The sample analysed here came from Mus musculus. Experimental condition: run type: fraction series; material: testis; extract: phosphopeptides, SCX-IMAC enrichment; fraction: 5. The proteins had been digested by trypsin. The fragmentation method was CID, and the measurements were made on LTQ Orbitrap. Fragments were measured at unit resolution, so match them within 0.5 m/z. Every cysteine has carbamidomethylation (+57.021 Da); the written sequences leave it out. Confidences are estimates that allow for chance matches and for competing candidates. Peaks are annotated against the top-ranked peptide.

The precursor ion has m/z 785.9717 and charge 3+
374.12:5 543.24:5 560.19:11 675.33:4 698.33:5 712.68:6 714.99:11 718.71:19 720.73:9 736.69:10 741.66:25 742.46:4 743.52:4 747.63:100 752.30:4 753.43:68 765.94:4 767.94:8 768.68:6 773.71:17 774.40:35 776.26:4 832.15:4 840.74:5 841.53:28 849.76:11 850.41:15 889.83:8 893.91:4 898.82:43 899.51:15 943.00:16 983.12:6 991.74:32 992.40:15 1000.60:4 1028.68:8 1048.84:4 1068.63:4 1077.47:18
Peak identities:
841.53 → y14++
898.82 → y15++
991.74 → y16++
1048.84 → y17++
1077.47 → y18++
374.12 → b4
560.19 → b5
675.33 → b6
776.26 → b7
698.33 → y12-H3PO4++
849.76 → y15-H3PO4++
889.83 → y15-H2O++
943.00 → y16-H3PO4++
1028.68 → y18-H3PO4++
543.24 → b5-NH3
718.71 → y11++ or y18+++
747.63 → y12++ or y19+++
753.43 → p-H3PO4+++
Call: DSGNWDTSGS[Phospho]ELS[Phospho]EGELEKR
How sure: 0.85
Modifications: phosphorylation on S10 and phosphorylation on S13
Calculated mass: 2354.8941 Da
Error: -0.4 ppm
Bond coverage: 6 of 19
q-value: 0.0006
From protein: Pre-mRNA-processing factor 40 homolog A (Prpf40a, Q9R1C7)
Location: 922-941
Precursor neutral mass: 2354.893 Da
Order taken from the database: D1-S2, S8-R20